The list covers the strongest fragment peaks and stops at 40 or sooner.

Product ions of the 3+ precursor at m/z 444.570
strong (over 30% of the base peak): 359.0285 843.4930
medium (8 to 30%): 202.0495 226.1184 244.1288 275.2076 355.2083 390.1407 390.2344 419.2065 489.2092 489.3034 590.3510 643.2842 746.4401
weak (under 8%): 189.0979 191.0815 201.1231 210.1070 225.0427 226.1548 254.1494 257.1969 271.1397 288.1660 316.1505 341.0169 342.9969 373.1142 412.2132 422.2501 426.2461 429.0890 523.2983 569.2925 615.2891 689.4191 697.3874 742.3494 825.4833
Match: VGNW[Dioxidation]PGVTVDKK (fairly high)
Formula: C59H94N16O19
Explained intensity: 47%
Backbone bonds with an ion: 8 of 11
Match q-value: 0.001
Taxon: Chlorobaculum tepidum
Precursor neutral mass: 1330.688 Da
Fragment ions: 275.21: y2 | 390.23: y3 | 489.30: y4 | 590.35: y5 | 689.42: y6 | 746.44: y7 | 843.49: y8 | 422.25: y8^2+ | 271.14: b3 | 489.21: b4 | 643.28: b6 | 742.35: b7 | 257.20: y2-H2O | 825.48: y8-H2O | 615.29: a6 | 254.15: int(PGV) | 316.15: int(TVD) | 390.14: int(GNW[Dioxidation]) | 569.29: int(PGVTVD)

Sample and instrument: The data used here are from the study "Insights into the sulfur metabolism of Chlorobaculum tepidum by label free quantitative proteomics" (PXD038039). Sampled organism(s): Chlorobaculum tepidum TLS. Proteins were proteolysed with trypsin. Precursor fragmentation: HCD.